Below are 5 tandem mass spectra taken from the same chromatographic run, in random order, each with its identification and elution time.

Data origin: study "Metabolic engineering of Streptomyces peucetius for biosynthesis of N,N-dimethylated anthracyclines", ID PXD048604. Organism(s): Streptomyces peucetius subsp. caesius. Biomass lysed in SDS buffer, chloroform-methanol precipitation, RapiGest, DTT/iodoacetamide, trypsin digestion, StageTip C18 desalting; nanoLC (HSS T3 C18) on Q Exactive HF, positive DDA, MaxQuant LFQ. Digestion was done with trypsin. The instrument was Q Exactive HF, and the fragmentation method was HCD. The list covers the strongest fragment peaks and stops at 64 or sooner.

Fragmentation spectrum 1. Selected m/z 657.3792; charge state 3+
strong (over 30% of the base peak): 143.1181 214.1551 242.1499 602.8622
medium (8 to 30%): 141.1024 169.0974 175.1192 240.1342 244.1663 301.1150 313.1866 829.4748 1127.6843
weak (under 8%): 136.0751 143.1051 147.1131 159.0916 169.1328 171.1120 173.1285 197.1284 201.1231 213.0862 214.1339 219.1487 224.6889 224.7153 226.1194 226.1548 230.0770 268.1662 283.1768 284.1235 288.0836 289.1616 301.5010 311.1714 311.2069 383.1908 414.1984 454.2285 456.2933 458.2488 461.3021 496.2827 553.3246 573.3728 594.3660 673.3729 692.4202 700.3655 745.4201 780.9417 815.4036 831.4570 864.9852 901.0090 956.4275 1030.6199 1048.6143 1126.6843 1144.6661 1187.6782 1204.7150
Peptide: (+57.02)-IAAPAAVDPGEVLPRPLAR (85%)
Interpreted peaks: 141.1024 internal-AP-CO; 143.1181 a1; 169.0974 internal-AP; 171.1120 b1; 175.1192 y1; 213.0862 internal-DP; 214.1551 a2; 240.1342 internal-AAP; 242.1499 b2; 284.1235 internal-PGE; 311.1714 internal-AAPA; 313.1866 b3; 383.1908 internal-AVDP; 454.2285 internal-PAAVD; 456.2933 y4; 461.3021 y8^2+; 602.8622 y11^2+; 692.4202 y6-NH3; 745.4201 y14^2+; 780.9417 y15^2+; 829.4748 y16^2+; 864.9852 y17^2+; 1187.6782 y11-NH3; 1204.7150 y11
RT (min): 50.2

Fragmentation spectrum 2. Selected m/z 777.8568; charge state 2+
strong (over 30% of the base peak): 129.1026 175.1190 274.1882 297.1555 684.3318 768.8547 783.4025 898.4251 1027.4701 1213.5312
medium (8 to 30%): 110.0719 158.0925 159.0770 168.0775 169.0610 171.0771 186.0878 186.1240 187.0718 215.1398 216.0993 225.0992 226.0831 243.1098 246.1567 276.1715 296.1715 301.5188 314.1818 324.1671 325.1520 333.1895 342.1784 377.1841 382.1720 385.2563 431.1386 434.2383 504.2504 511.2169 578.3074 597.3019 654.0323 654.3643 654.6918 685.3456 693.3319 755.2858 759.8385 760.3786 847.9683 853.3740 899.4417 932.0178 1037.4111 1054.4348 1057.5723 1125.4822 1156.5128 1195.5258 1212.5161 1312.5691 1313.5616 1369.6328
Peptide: QGGVGEEDVSYTSAR (99%)
Interpreted peaks: 158.0925 a2; 159.0770 internal-SA; 168.0775 b2-H2O; 169.0610 b2-NH3; 175.1190 y1; 186.0878 b2; 187.0718 internal-GE; 225.0992 b3-H2O; 226.0831 b3-NH3; 243.1098 b3; 246.1567 y2; 314.1818 a4; 324.1671 b4-H2O; 325.1520 b4-NH3; 333.1895 y3; 342.1784 b4; 382.1720 b5-NH3; 431.1386 internal-GEED; 434.2383 y4; 511.2169 b6-NH3; 597.3019 y5; 684.3318 y6; 755.2858 b8-NH3; 768.8547 prec-H2O^2+; 783.4025 y7; 853.3740 b9-H2O; 898.4251 y8; 1027.4701 y9; 1156.5128 y10; 1195.5258 y11-H2O; 1213.5312 y11; 1369.6328 y13
RT (min): 26.9

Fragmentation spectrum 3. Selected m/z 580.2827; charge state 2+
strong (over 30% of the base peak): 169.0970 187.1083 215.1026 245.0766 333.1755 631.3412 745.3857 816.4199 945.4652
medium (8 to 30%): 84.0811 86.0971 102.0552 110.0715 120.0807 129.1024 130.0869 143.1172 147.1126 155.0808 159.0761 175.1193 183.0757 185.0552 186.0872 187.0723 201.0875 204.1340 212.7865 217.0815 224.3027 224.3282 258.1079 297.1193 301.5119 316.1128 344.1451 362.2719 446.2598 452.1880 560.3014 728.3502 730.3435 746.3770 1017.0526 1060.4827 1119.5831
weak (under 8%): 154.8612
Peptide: VDEANANLGEK (99%)
Interpreted peaks: 84.0811 Imm-K-NH3; 86.0971 Imm-L/I; 102.0552 Imm-E; 129.1024 y1-H2O; 130.0869 y1-NH3; 147.1126 y1; 159.0761 internal-GE-CO; 183.0757 internal-EA-H2O; 186.0872 internal-AN; 187.0723 internal-GE; 187.1083 a2; 201.0875 internal-EA; 215.1026 b2; 217.0815 internal-DE-CO; 245.0766 internal-DE; 316.1128 internal-DEA; 333.1755 y3; 344.1451 b3; 446.2598 y4; 560.3014 y5; 631.3412 y6; 728.3502 y7-NH3; 745.3857 y7; 816.4199 y8; 945.4652 y9; 1060.4827 y10
RT (min): 20.8

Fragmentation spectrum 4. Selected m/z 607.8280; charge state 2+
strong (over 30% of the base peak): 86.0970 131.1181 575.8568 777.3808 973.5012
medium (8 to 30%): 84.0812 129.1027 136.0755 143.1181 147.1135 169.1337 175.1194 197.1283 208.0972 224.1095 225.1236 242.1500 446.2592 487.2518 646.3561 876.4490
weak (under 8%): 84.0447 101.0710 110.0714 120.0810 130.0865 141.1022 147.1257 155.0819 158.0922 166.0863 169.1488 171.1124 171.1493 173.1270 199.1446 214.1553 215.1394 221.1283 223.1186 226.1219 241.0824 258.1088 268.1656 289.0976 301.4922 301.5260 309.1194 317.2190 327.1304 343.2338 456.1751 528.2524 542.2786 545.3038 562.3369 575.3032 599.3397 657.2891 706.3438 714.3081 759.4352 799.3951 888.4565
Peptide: IQPVAMEEGLK (99%)
Interpreted peaks: 84.0447 Imm-E-H2O; 84.0812 Imm-K-NH3; 86.0970 Imm-L/I; 101.0710 Imm-Q; 129.1027 y1-H2O; 130.0865 y1-NH3; 143.1181 internal-VA-CO; 147.1135 y1; 169.1337 internal-PV-CO; 171.1124 internal-VA; 197.1283 internal-PV; 214.1553 a2; 225.1236 b2-NH3; 242.1500 b2; 268.1656 internal-PVA; 317.2190 y3; 446.2592 y4; 487.2518 y9^2+; 528.2524 internal-PVAME; 542.2786 y10-H2O^2+; 575.3032 y5; 657.2891 internal-PVAMEE; 706.3438 y6; 777.3808 y7; 876.4490 y8; 973.5012 y9
RT (min): 38.2

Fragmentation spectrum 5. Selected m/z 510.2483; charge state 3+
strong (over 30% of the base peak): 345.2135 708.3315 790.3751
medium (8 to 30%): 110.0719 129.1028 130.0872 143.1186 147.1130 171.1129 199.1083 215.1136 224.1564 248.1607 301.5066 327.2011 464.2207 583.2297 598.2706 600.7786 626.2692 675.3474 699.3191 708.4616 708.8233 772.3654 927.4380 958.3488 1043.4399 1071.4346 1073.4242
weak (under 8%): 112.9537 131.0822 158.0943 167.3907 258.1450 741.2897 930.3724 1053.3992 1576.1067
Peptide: LGGTC(+57.02)LHN(+0.98)GC(+57.02)IPTK (99%)
Interpreted peaks: 110.0719 Imm-H; 129.1028 y1-H2O; 130.0872 y1-NH3; 143.1186 a2; 147.1130 y1; 171.1129 b2; 199.1083 internal-PT; 248.1607 y2; 327.2011 y3-H2O; 345.2135 y3; 464.2207 y8^2+; 600.7786 y10^2+; 675.3474 y6; 699.3191 y13-H2O^2+; 708.3315 y13^2+; 772.3654 y7-H2O; 790.3751 y7; 927.4380 y8; 1043.4399 a10; 1071.4346 b10
RT (min): 29.6